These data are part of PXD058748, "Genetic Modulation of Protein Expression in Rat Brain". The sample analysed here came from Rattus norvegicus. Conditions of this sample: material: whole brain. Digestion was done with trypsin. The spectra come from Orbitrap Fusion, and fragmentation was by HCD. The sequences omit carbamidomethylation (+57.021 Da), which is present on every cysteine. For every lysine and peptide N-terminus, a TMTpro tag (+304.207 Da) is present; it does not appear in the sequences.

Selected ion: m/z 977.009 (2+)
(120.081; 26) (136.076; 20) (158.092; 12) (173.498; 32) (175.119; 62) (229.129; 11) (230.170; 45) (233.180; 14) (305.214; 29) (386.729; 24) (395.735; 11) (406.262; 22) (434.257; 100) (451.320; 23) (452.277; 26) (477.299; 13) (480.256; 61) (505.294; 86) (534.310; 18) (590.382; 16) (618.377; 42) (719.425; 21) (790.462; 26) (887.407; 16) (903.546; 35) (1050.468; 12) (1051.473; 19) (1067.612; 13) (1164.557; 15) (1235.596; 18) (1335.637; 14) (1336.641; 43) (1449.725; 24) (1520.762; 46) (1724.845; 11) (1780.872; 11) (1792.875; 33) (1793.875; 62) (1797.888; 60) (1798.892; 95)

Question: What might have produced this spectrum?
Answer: EAITALYFMESFAR, 99%

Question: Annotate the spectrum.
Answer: y1 = 175.119, y4 = 480.256, y7 = 887.407, y8 = 1050.468, y11 = 1335.637, b1 = 434.257, b2 = 505.294, b3 = 618.377, b4 = 719.425, b5 = 790.462, b6 = 903.546, y1-NH3 = 158.092, y2-NH3 = 229.129, a1 = 406.262, a2 = 477.299, a3 = 590.382, imm F = 120.081, imm Y = 136.076, whole tag = 305.214

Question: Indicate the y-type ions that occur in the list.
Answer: y1, y4, y7, y8 and y11.

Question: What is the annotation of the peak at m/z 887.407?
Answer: The peak at m/z 887.407 belongs to y7, i.e. the last 7 residues (FMESFAR), charge 1+.

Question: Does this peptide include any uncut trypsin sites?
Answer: None.